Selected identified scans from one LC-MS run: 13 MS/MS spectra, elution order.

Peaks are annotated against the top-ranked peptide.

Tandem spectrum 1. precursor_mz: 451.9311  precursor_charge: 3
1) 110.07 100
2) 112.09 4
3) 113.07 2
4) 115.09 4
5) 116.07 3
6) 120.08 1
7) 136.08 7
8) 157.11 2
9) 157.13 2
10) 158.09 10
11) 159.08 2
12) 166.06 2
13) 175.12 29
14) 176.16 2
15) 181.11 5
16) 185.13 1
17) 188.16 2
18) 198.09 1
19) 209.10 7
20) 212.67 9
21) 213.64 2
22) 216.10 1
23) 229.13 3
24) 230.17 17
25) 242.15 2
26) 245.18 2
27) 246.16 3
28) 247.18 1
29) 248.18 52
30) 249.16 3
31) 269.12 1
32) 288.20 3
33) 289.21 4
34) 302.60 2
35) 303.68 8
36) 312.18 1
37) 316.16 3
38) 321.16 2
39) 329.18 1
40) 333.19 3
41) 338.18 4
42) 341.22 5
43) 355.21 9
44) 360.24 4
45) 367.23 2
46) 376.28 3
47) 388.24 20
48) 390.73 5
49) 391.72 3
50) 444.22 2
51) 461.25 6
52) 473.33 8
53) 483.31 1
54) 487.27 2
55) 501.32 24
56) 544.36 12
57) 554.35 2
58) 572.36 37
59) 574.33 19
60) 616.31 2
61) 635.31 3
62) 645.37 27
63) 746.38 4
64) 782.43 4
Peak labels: {"175.12": "y1", "246.16": "y2", "333.19": "y3", "461.25": "y4", "574.33": "y5", "645.37": "y6", "782.43": "y7", "391.72": "y7++", "388.24": "b2", "501.32": "b3", "572.36": "b4", "355.21": "b5++", "390.73": "b6++", "157.11": "y1-H2O", "158.09": "y1-NH3", "229.13": "y2-NH3", "316.16": "y3-NH3", "444.22": "y4-NH3", "483.31": "b3-H2O", "554.35": "b4-H2O", "289.21": "a1", "360.24": "a2", "473.33": "a3", "544.36": "a4", "157.13": "int(AL-CO)", "159.08": "int(SA)", "181.11": "int(AH-CO)", "185.13": "int(AL)", "198.09": "int(QS-H2O)", "209.10": "int(AH)", "216.10": "int(QS)", "242.15": "int(LQ)", "329.18": "int(LQS)", "110.07": "imm(H)", "112.09": "imm(R-NH3)", "230.17": "whole tag"}
Best candidate: [TMT6plex]-SALAHALQSAR
P(correct): 99%
Modifications: a TMT 6/10/11-plex tag on the N-terminus | Calculated monoisotopic mass: 1352.7727 Da | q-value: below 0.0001 | Residues the ladder does not order: S1-A2

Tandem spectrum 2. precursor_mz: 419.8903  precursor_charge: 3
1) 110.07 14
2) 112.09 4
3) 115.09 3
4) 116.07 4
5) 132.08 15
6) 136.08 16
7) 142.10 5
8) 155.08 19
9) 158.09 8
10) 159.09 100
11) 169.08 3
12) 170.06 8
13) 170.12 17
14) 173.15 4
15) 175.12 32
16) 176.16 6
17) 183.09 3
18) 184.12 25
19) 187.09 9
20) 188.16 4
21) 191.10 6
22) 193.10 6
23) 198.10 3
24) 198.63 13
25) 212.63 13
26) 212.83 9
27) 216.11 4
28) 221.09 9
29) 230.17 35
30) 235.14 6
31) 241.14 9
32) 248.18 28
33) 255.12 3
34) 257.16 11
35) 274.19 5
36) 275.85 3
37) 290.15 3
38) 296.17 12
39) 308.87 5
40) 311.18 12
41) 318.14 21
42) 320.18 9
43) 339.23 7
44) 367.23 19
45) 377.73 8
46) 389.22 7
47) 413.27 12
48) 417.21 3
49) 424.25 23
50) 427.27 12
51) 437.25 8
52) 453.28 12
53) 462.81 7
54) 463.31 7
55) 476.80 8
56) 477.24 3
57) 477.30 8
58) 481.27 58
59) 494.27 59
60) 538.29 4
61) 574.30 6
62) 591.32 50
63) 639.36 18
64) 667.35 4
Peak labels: {"175.12": "y1", "274.19": "y2", "437.25": "y3", "494.27": "y4", "591.32": "y5", "296.17": "y5++", "367.23": "b1", "184.12": "b1++", "424.25": "b2", "212.63": "b2++", "481.27": "b3", "241.14": "b3++", "667.35": "b4", "158.09": "y1-NH3", "257.16": "y2-NH3", "477.24": "y4-NH3", "574.30": "y5-NH3", "339.23": "a1", "453.28": "a3", "639.36": "a4", "155.08": "int(PG)", "193.10": "int(GY-CO)", "221.09": "int(GY)", "318.14": "int(PGY)", "417.21": "int(PGYV)", "110.07": "imm(H)", "112.09": "imm(R-NH3)", "136.08": "imm(Y)", "159.09": "imm(W)", "230.17": "whole tag"}
Best candidate: [TMT6plex]-HGGWPGYVR
P(correct): 99%
Modifications: a TMT 6/10/11-plex tag on the N-terminus | Calculated monoisotopic mass: 1256.6617 Da | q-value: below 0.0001 | Residues the ladder does not order: none

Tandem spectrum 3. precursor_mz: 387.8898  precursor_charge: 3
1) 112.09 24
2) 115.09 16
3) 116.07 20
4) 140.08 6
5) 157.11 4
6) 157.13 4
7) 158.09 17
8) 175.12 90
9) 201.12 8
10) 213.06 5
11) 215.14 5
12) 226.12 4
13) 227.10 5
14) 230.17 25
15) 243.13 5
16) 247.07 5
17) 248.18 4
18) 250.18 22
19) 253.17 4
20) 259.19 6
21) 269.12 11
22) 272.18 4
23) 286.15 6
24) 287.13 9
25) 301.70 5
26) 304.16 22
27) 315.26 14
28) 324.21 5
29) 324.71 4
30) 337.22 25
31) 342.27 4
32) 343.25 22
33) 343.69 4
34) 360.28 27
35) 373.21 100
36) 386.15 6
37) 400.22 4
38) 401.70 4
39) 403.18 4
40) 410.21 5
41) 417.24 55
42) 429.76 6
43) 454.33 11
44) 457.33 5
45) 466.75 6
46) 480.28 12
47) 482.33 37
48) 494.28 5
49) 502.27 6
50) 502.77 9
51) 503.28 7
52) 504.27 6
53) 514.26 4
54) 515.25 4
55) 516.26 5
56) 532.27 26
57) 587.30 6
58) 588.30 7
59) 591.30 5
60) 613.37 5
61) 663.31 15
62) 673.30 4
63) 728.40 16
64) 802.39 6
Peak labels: {"175.12": "y1", "304.16": "y2", "417.24": "y3", "532.27": "y4", "663.31": "y5", "410.21": "y6++", "343.25": "b1", "250.18": "b2++", "373.21": "b4++", "429.76": "b5++", "494.28": "b6++", "157.11": "y1-H2O", "158.09": "y1-NH3", "286.15": "y2-H2O", "287.13": "y2-NH3", "400.22": "y3-NH3", "514.26": "y4-H2O", "515.25": "y4-NH3", "802.39": "y6-NH3", "401.70": "y6-NH3++", "482.33": "b2-NH3", "613.37": "b3-NH3", "728.40": "b4-NH3", "315.26": "a1", "215.14": "int(LE-CO)", "243.13": "int(LE)", "247.07": "int(MD)", "403.18": "int(RMD)", "516.26": "int(RMDL)", "112.09": "imm(R-NH3)", "230.17": "whole tag"}
Best candidate: [TMT6plex]-LRMDLER
P(correct): 99%
Modifications: a TMT 6/10/11-plex tag on the N-terminus | Calculated monoisotopic mass: 1160.6539 Da | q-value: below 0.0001 | Residues the ladder does not order: none

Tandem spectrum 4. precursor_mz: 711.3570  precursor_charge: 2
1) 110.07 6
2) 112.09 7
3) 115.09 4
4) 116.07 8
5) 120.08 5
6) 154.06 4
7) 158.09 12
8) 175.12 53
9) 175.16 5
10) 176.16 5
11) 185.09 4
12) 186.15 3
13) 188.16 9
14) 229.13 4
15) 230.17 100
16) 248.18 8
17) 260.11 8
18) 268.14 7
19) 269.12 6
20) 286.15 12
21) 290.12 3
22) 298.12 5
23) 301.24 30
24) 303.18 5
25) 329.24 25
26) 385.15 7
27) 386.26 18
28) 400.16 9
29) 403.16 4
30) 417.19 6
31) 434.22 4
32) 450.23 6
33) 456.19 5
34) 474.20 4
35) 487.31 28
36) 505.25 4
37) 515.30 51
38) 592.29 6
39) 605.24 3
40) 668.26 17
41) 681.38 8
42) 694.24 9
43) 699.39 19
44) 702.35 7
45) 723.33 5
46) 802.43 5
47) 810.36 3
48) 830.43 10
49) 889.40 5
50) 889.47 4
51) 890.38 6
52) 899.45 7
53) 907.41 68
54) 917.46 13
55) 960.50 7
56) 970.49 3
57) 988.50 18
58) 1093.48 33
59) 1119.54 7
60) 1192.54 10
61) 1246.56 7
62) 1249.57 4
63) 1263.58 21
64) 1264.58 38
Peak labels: {"175.12": "y1", "303.18": "y2", "434.22": "y3", "505.25": "y4", "592.29": "y5", "723.33": "y6", "810.36": "y7", "907.41": "y8", "1093.48": "y10", "329.24": "b1", "386.26": "b2", "515.30": "b3", "699.39": "b5", "830.43": "b6", "917.46": "b7", "988.50": "b8", "1119.54": "b9", "158.09": "y1-NH3", "286.15": "y2-NH3", "417.19": "y3-NH3", "889.40": "y8-H2O", "890.38": "y8-NH3", "681.38": "b5-H2O", "899.45": "b7-H2O", "970.49": "b8-H2O", "301.24": "a1", "487.31": "a3", "802.43": "a6", "889.47": "a7", "960.50": "a8", "702.35": "precursor-H2O++", "185.09": "int(PS)", "260.11": "int(MQ)", "290.12": "int(MSA)", "403.16": "int(PSMS)", "474.20": "int(PSMSA)", "605.24": "int(PSMSAM)", "112.09": "imm(R-NH3)", "230.17": "whole tag"}
Best candidate: [TMT6plex]-VGEPSMSAMQR
P(correct): 99%
Modifications: a TMT 6/10/11-plex tag on the N-terminus | Calculated monoisotopic mass: 1420.7006 Da | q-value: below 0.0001 | Residues the ladder does not order: none

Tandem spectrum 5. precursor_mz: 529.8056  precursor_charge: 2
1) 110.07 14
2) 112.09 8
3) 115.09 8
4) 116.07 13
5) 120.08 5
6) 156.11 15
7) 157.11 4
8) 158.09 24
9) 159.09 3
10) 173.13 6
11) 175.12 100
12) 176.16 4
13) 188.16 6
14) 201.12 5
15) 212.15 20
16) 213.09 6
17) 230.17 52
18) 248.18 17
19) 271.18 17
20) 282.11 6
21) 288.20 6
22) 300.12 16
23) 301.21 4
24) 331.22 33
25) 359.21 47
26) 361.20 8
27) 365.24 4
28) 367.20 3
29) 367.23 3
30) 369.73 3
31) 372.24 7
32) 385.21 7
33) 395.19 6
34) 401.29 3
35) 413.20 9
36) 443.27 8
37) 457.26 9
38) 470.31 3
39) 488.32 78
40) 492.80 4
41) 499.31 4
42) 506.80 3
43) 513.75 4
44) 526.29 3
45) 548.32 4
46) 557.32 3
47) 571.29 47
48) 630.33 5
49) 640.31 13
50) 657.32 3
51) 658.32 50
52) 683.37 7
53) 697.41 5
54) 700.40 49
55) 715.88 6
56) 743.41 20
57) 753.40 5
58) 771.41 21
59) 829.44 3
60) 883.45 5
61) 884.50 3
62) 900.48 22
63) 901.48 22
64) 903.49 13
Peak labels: {"175.12": "y1", "288.20": "y2", "401.29": "y3", "488.32": "y4", "700.40": "y6", "359.21": "b1", "571.29": "b3", "658.32": "b4", "771.41": "b5", "884.50": "b6", "157.11": "y1-H2O", "158.09": "y1-NH3", "271.18": "y2-NH3", "470.31": "y4-H2O", "683.37": "y6-NH3", "640.31": "b4-H2O", "753.40": "b5-H2O", "331.22": "a1", "630.33": "a4", "743.41": "a5", "173.13": "int(SI-CO)", "201.12": "int(SI)", "213.09": "int(PD)", "282.11": "int(PDS-H2O)", "300.12": "int(PDS)", "413.20": "int(PDSI)", "526.29": "int(PDSIL)", "112.09": "imm(R-NH3)", "230.17": "whole tag"}
Best candidate: [TMT6plex]-EPDSILR
P(correct): 99%
Modifications: a TMT 6/10/11-plex tag on the N-terminus | Calculated monoisotopic mass: 1057.5971 Da | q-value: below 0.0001 | Residues the ladder does not order: P2-D3

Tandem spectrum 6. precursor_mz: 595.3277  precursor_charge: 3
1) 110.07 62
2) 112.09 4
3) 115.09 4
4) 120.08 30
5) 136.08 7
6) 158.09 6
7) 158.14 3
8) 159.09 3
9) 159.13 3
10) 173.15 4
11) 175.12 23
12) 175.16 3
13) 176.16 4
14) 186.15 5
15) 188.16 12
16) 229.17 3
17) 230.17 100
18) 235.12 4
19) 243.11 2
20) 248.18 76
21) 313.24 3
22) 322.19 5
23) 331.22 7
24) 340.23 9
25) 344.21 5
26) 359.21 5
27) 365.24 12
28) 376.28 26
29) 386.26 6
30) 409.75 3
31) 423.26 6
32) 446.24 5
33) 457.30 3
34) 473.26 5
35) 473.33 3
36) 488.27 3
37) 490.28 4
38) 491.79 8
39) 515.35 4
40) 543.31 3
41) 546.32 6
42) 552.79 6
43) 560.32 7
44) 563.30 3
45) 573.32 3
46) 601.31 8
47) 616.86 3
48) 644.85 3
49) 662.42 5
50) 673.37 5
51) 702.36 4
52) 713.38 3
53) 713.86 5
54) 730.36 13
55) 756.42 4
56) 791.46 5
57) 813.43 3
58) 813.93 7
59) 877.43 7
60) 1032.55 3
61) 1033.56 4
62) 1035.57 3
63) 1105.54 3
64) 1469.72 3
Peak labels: {"376.28": "y1", "340.23": "y3++", "713.38": "y9++", "359.21": "b1", "473.26": "b2", "601.31": "b3", "730.36": "b4", "877.43": "b5", "1105.54": "b7", "515.35": "y2-NH3", "662.42": "y3-NH3", "791.46": "y4-NH3", "331.22": "a1", "573.32": "a3", "702.36": "a4", "112.09": "imm(R-NH3)", "120.08": "imm(F)", "230.17": "whole tag"}
Best candidate: [TMT6plex]-ENQEFVEFRK[TMT6plex]
P(correct): 99%
Modifications: a TMT 6/10/11-plex tag on the N-terminus and a TMT 6/10/11-plex tag on K10 | Calculated monoisotopic mass: 1782.9670 Da | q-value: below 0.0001 | Residues the ladder does not order: V6-E7, F8-R9

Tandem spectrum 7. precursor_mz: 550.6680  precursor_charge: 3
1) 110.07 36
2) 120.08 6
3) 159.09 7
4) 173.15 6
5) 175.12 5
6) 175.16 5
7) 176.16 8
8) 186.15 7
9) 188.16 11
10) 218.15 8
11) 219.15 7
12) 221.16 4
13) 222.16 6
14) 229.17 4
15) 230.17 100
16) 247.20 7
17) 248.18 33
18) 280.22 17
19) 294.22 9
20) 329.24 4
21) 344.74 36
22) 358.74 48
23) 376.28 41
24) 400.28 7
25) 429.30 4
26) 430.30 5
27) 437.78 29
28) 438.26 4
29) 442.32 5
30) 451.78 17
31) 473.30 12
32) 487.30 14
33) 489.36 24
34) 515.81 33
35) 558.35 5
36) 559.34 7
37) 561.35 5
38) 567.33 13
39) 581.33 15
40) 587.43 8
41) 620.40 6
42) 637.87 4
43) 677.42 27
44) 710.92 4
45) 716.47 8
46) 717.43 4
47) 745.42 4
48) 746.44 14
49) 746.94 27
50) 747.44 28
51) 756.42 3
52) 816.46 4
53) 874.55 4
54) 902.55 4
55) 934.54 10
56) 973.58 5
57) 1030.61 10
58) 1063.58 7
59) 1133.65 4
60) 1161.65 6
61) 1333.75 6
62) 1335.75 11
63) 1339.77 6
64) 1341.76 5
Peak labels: {"376.28": "y1", "489.36": "y2", "620.40": "y3", "677.42": "y4", "934.54": "y6", "1063.58": "y7", "587.43": "b1", "294.22": "b1++", "716.47": "b2", "358.74": "b2++", "902.55": "b3", "451.78": "b3++", "973.58": "b4", "487.30": "b4++", "1030.61": "b5", "515.81": "b5++", "1161.65": "b6", "581.33": "b6++", "637.87": "b7++", "874.55": "a3", "1133.65": "a6", "159.09": "imm(W)", "230.17": "whole tag"}
Best candidate: [TMT6plex]-K[TMT6plex]EWAGMLK[TMT6plex]
P(correct): 99%
Modifications: a TMT 6/10/11-plex tag on the N-terminus, a TMT 6/10/11-plex tag on K1 and a TMT 6/10/11-plex tag on K8 | Calculated monoisotopic mass: 1648.9943 Da | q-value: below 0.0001 | Residues the ladder does not order: none

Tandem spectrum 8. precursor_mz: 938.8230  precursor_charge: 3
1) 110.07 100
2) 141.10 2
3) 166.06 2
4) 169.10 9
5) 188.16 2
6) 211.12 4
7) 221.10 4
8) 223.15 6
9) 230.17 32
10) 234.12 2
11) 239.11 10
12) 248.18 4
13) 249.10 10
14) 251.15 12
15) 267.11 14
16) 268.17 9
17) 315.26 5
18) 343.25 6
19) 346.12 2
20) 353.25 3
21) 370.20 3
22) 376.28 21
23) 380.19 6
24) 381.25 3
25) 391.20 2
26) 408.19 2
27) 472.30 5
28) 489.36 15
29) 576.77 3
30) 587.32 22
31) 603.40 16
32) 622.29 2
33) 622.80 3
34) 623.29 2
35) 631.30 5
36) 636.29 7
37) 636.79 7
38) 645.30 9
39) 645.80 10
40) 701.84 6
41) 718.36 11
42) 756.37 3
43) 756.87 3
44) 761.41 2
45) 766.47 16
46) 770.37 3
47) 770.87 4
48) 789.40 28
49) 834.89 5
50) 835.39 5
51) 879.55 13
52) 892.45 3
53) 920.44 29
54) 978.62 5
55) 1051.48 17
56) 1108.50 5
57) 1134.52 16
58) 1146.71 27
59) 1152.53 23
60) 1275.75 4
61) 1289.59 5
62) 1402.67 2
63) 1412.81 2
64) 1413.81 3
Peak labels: {"376.28": "y1", "489.36": "y2", "603.40": "y3", "766.47": "y4", "879.55": "y5", "978.62": "y6", "1146.71": "y8", "1275.75": "y9", "1412.81": "y10", "343.25": "b1", "472.30": "b2", "587.32": "b3", "718.36": "b4", "789.40": "b5", "920.44": "b6", "1051.48": "b7", "1152.53": "b8", "1289.59": "b9", "645.30": "b9++", "1402.67": "b10", "701.84": "b10++", "770.37": "b11++", "834.89": "b12++", "1134.52": "b8-H2O", "636.29": "b9-H2O++", "315.26": "a1", "761.41": "a5", "892.45": "a6", "141.10": "int(PA-CO)", "169.10": "int(PA)", "211.12": "int(TH-CO)", "221.10": "int(TH-H2O)", "223.15": "int(HL-CO)", "239.11": "int(TH)", "249.10": "int(HE-H2O)", "251.15": "int(HL)", "267.11": "int(HE)", "268.17": "int(PAV)", "380.19": "int(LHE)", "381.25": "int(PAVL)", "391.20": "int(LYN)", "110.07": "imm(H)", "230.17": "whole tag", "636.79": "b9-H2O++ M+1", "645.80": "b9++ M+1", "770.87": "b11++ M+1", "835.39": "b12++ M+1", "1413.81": "y10 M+1"}
Best candidate: [TMT6plex]-IEDMAMMTHLHEPAVLYNLK[TMT6plex]
P(correct): 99%
Modifications: a TMT 6/10/11-plex tag on the N-terminus and a TMT 6/10/11-plex tag on K20 | Calculated monoisotopic mass: 2813.4684 Da | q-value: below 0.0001 | Residues the ladder does not order: P13-A14

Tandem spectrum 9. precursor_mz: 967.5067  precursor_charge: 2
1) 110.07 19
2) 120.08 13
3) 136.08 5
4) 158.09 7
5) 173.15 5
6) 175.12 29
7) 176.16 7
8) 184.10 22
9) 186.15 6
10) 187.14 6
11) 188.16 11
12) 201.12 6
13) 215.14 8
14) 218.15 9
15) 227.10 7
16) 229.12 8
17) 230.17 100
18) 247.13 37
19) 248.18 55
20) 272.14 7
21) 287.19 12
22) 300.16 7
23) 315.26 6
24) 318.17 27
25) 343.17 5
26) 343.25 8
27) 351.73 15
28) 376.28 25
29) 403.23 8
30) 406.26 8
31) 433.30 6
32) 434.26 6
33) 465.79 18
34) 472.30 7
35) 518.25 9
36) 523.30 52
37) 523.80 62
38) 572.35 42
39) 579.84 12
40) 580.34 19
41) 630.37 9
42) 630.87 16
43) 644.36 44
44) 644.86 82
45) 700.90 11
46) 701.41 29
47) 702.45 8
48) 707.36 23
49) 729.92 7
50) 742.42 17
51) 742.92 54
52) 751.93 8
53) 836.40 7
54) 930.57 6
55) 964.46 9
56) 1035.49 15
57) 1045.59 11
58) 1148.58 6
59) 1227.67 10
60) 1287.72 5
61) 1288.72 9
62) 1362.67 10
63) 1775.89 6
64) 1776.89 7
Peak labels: {"175.12": "y1", "572.35": "y5", "1227.67": "y11", "287.19": "b1", "434.26": "b2", "707.36": "b5", "836.40": "b6", "964.46": "b7", "1035.49": "b8", "1148.58": "b9", "1362.67": "b11", "158.09": "y1-NH3", "272.14": "y2-NH3", "343.17": "y3-NH3", "406.26": "a2", "120.08": "imm(F)", "230.17": "whole tag"}
Best candidate: [TMT6plex]-GFGTDEQAIVDIVANR
P(correct): 99%
Modifications: a TMT 6/10/11-plex tag on the N-terminus | Calculated monoisotopic mass: 1933.0108 Da | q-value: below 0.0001 | Residues the ladder does not order: G3-D5, V10-D11, I12-N15

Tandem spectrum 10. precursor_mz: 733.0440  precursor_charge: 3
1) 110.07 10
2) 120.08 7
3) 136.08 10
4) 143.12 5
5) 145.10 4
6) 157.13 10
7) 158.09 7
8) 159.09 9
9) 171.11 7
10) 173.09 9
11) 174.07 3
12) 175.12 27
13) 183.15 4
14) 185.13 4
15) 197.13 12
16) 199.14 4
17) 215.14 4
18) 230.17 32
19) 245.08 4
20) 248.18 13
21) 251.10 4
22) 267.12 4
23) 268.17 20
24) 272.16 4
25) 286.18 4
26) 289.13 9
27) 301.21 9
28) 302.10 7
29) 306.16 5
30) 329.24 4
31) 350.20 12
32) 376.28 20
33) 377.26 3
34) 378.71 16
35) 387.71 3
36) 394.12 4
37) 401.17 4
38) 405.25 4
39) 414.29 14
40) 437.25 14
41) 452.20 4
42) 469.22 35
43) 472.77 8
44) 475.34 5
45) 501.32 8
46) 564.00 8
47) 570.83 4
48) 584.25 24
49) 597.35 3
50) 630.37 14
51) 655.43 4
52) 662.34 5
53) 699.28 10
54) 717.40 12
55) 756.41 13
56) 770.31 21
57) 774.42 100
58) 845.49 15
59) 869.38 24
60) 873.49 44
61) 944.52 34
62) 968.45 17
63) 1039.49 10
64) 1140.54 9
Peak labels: {"175.12": "y1", "306.16": "y2", "469.22": "y3", "584.25": "y4", "699.28": "y5", "770.31": "y6", "869.38": "y7", "968.45": "y8", "1039.49": "y9", "1140.54": "y10", "301.21": "b1", "414.29": "b2", "501.32": "b3", "630.37": "b4", "717.40": "b5", "774.42": "b6", "873.49": "b7", "944.52": "b8", "158.09": "y1-NH3", "289.13": "y2-NH3", "452.20": "y3-NH3", "756.41": "b6-H2O", "845.49": "a7", "143.12": "int(VA-CO)", "145.10": "int(TA-CO)", "157.13": "int(AL-CO)", "171.11": "int(VA)", "173.09": "int(TA)", "185.13": "int(AL)", "197.13": "int(LT-H2O)", "199.14": "int(VV)", "215.14": "int(LT)", "268.17": "int(ALT-H2O)", "272.16": "int(TAV)", "286.18": "int(ALT)", "302.10": "int(ADD)", "394.12": "int(DDY)", "401.17": "int(VADD)", "136.08": "imm(Y)", "230.17": "whole tag"}
Best candidate: [TMT6plex]-AISESGVALTAVVADDYMR
P(correct): 99%
Modifications: a TMT 6/10/11-plex tag on the N-terminus | Calculated monoisotopic mass: 2196.1299 Da | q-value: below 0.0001 | Residues the ladder does not order: none

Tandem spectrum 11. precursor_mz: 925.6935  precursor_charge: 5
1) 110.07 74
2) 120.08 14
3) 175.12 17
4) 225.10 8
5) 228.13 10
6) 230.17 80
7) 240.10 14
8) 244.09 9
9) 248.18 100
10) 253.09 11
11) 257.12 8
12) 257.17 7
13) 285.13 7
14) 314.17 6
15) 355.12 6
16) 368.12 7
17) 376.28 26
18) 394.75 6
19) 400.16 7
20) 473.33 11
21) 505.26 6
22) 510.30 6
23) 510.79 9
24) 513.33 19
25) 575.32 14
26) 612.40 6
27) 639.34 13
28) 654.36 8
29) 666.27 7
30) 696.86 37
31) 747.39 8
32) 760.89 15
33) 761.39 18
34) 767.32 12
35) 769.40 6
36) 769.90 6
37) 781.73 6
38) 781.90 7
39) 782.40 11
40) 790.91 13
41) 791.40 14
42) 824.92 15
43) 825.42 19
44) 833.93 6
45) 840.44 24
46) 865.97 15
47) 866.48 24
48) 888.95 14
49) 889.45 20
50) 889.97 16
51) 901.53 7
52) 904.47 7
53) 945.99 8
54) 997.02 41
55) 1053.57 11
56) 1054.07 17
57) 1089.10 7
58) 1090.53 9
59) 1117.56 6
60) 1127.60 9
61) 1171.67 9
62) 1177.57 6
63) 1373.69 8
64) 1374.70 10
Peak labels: {"376.28": "y1", "513.33": "y2", "257.17": "y2++", "612.40": "y3", "1171.67": "y8", "901.53": "y12++", "654.36": "b7++", "747.39": "b9++", "790.91": "b10++", "840.44": "b11++", "889.97": "b12++", "997.02": "b14++", "1053.57": "b15++", "781.90": "b10-H2O++", "782.40": "b10-NH3++", "314.17": "int(VVD)", "110.07": "imm(H)", "120.08": "imm(F)", "230.17": "whole tag", "791.40": "b10++ M+1", "1054.07": "b15++ M+1"}
Best candidate: [TMT6plex]-EMIESMK[TMT6plex]EGSVVVDLAAEAGGNFATTK[TMT6plex]PGELYVHK[TMT6plex]
P(correct): 90%
Modifications: a TMT 6/10/11-plex tag on the N-terminus, a TMT 6/10/11-plex tag on K7, a TMT 6/10/11-plex tag on K27 and a TMT 6/10/11-plex tag on K35 | Calculated monoisotopic mass: 4623.4740 Da | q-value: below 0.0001 | Residues the ladder does not order: E1-K7, E8-G9, V13-D14, A16-F23, A24-K27, P28-Y32

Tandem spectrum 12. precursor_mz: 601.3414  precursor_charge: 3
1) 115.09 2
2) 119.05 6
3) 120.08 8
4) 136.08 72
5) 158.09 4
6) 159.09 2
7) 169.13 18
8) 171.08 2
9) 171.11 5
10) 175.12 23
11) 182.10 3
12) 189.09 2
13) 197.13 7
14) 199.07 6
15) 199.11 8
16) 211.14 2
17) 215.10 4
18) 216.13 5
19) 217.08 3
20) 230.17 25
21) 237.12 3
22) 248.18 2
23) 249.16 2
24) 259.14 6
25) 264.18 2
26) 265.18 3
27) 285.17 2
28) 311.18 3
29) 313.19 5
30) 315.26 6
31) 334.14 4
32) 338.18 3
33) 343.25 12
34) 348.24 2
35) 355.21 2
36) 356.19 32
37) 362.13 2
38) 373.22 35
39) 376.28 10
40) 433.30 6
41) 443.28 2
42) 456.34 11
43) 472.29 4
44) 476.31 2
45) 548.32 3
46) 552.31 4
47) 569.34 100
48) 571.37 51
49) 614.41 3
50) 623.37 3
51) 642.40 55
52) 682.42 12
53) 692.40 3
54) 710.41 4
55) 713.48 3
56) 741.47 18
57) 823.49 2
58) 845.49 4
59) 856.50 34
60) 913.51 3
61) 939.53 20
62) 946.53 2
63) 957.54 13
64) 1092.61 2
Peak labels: {"175.12": "y1", "373.22": "y3", "472.29": "y4", "569.34": "y5", "285.17": "y5++", "682.42": "y6", "845.49": "y7", "946.53": "y8", "343.25": "b1", "456.34": "b2", "571.37": "b3", "642.40": "b4", "741.47": "b5", "856.50": "b6", "957.54": "b7", "158.09": "y1-NH3", "259.14": "y2-NH3", "355.21": "y3-H2O", "356.19": "y3-NH3", "552.31": "y5-NH3", "939.53": "b7-H2O", "315.26": "a1", "614.41": "a4", "713.48": "a5", "169.13": "int(PV-CO)", "171.11": "int(AV)", "189.09": "int(DT-CO)", "197.13": "int(PV)", "199.07": "int(DT-H2O)", "199.11": "int(PT)", "211.14": "int(IP)", "215.10": "int(VD)", "217.08": "int(DT)", "136.08": "imm(Y)", "230.17": "whole tag"}
Best candidate: [TMT6plex]-LLDAVDTYIPVPTR
P(correct): 99%
Modifications: a TMT 6/10/11-plex tag on the N-terminus | Calculated monoisotopic mass: 1801.0188 Da | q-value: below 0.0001 | Residues the ladder does not order: P12-T13

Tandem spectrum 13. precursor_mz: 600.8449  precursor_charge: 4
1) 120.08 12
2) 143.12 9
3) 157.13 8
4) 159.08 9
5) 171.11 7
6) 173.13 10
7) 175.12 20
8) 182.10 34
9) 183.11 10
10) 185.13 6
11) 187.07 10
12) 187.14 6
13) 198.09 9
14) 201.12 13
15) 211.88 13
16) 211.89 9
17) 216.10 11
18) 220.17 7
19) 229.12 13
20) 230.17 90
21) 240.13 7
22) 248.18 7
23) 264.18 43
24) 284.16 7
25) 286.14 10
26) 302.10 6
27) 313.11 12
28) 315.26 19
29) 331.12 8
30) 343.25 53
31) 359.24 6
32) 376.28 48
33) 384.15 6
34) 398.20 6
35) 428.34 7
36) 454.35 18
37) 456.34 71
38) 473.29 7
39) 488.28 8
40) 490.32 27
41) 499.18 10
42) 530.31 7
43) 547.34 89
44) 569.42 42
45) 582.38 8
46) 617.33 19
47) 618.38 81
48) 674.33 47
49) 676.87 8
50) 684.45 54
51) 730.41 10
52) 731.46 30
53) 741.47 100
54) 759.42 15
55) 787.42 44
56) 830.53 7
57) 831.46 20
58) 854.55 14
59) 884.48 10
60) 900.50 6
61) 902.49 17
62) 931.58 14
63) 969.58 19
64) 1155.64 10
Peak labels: {"376.28": "y1", "490.32": "y2", "547.34": "y3", "618.38": "y4", "731.46": "y5", "830.53": "y6", "931.58": "y7", "343.25": "b1", "456.34": "b2", "569.42": "b3", "684.45": "b4", "741.47": "b5", "854.55": "b6", "969.58": "b7", "1155.64": "b9", "473.29": "y2-NH3", "530.31": "y3-NH3", "315.26": "a1", "428.34": "a2", "143.12": "int(GL-CO)", "157.13": "int(IA-CO)", "159.08": "int(DA-CO)", "171.11": "int(GL)", "173.13": "int(TV-CO)", "183.11": "int(TV-H2O)", "185.13": "int(IA)", "187.07": "int(DA)", "198.09": "int(NT-H2O)", "201.12": "int(TV)", "216.10": "int(NT)", "229.12": "int(LD)", "286.14": "int(LDG)", "302.10": "int(DAD)", "313.11": "int(DNT-H2O)", "331.12": "int(DNT)", "230.17": "whole tag"}
Best candidate: [TMT6plex]-IILDGLDADNTVTVIAGNK[TMT6plex]
P(correct): 99%
Modifications: a TMT 6/10/11-plex tag on the N-terminus and a TMT 6/10/11-plex tag on K19 | Calculated monoisotopic mass: 2399.3677 Da | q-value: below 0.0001 | Residues the ladder does not order: A8-D9, N10-V12

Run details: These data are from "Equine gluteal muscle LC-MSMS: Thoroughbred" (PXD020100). Sample source (organism): Equus caballus. The study asks which muscle proteins and pathways underlie susceptibility to recurrent exertional rhabdomyolysis in Thoroughbred racehorses. Gluteus medius biopsies from race-trained mares taken after exercise were compared between healthy controls and RER-susceptible horses (between episodes) by TMT-labelled quantitative proteomics; dantrolene-treated susceptible horses were studied by RNA-seq. The single deposited run is a merged TMT11 multiplex containing all samples. Conditions of this sample: strain: Thoroughbred; material: gluteus medius muscle; mixed groups: 5 RER-susceptible and 5 control horses in one TMT11 multiplex. The peptides result from digestion with trypsin. Analysis was carried out on Q Exactive HF.